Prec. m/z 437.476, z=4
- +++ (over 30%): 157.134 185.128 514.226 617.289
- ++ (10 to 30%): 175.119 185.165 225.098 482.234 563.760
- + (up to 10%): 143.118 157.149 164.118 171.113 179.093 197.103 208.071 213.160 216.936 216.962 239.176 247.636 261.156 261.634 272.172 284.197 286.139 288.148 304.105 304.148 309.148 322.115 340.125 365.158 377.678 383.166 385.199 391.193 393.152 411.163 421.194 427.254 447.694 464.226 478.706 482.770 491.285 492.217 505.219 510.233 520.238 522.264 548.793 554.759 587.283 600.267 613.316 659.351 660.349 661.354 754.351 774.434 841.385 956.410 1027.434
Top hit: ALDPAFRIEDPYSPR
ID confidence: probable
Could also be: none in contention
PTMs: none
Calculated monoisotopic mass: 1745.8737 Da
Intensity explained: 25%
Source protein: Laminin subunit beta-1 (LAMB1, F1MNT4)
Residues: 209-223
Taxon: Bos taurus
Fragment annotation:
- 157.134: a2
- 185.128: b2
- 175.119: y1
- 522.264: y4
- 261.634: y4²⁺
- 613.316: b11²⁺
- 272.172: y2

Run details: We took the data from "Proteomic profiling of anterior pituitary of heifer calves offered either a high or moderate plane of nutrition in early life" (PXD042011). The sample analysed here came from Bos taurus. Experimental condition: material: anterior pituitary; treatment: high plane of nutrition; time: 21 weeks of age. Enzyme: trypsin. Acquisition details: instrument Q Exactive HF, fragmentation HCD.